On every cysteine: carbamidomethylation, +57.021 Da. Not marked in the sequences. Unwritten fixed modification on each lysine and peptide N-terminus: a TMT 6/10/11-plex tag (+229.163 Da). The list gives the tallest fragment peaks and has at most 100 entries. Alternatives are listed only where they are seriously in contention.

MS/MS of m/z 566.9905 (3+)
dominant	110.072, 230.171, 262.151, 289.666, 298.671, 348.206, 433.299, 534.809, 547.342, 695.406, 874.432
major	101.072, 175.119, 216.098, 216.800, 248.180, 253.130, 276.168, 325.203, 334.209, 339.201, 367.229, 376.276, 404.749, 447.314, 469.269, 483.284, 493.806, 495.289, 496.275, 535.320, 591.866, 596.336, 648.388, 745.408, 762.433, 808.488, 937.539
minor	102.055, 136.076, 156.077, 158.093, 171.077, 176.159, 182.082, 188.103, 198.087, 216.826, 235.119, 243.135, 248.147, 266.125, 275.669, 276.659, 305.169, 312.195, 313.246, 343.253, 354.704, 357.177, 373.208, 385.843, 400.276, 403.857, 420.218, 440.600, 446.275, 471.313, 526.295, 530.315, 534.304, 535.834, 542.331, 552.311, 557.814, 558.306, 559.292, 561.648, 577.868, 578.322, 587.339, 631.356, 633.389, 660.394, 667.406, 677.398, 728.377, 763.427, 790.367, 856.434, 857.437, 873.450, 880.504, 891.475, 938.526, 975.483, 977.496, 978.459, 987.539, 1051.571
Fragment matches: 376.276 is y1 +K, 433.299 is y2 +G, 547.342 is y3 +N, 648.388 is y4 +T, 762.433 is y5 +N, 891.475 is y6 +E, 367.229 is b1 +H, 495.289 is b2 +Q, 248.147 is b2++, 596.336 is b3 +T, 298.671 is b3++, 695.406 is b4 +V, 348.206 is b4++, 808.488 is b5 +L, 404.749 is b5++, 937.539 is b6 +E, 469.269 is b6++, 1051.571 is b7 +N, 526.295 is b7++, 530.315 is y3-NH3, 631.356 is y4-NH3, 745.408 is y5-NH3, 373.208 is y5-NH3++, 987.539 is y7-NH3, 578.322 is b3-H2O, 289.666 is b3-H2O++, 677.398 is b4-H2O, 339.201 is b4-H2O++, 667.406 is a4, 188.103 is NT-CO internal, 198.087 is NT-H2O internal, 216.098 is NT internal, 243.135 is LE internal, 357.177 is LEN internal, 101.072 is immonium Q, 102.055 is immonium E, 110.072 is immonium H, 230.171 is intact tag
Peptide: HQTVLENTNGK
Match confidence: 99%
Not ruled out: none in contention
Modifications: only the fixed ones
Formula: C67[13C]8H125N19[15N]2O23
Calculated monoisotopic mass: 1697.9466 Da
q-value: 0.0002
Neutral mass: 1697.950 Da
Order not fixed by the main ion series: none

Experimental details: Species of origin: Rattus norvegicus. Protein digestion was performed with trypsin. Spectra from Q Exactive HF, fragmentation method HCD.